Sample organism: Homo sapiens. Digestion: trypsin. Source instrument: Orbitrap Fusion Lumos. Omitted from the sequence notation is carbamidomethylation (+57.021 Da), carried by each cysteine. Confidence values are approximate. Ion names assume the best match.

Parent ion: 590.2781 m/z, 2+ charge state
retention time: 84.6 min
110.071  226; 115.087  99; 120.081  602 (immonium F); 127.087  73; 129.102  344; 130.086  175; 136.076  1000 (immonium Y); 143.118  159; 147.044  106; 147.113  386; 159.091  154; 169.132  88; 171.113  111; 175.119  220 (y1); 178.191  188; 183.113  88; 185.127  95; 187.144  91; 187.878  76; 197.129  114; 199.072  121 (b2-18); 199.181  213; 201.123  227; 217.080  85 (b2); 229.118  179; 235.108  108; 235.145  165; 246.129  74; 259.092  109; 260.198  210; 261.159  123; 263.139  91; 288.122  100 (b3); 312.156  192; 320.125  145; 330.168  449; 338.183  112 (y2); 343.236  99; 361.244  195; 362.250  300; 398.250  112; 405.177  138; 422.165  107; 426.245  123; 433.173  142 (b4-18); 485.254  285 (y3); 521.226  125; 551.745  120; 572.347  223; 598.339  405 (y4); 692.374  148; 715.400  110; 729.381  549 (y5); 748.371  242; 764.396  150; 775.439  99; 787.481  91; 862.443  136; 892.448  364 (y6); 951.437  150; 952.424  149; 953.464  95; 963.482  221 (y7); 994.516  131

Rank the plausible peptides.
1) ESAYMLFYR, 99%

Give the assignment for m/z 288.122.
At m/z 288.122: b3, corresponding to the first 3 residues (ESA), charge 1+.

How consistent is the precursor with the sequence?
Compared with the calculated m/z (590.2788), the error amounts to -1.2 ppm.

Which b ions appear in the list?
b2 and b3.

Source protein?
Ubiquitin carboxyl-terminal hydrolase 40 (USP40, Q9NVE5), residues 472 to 480.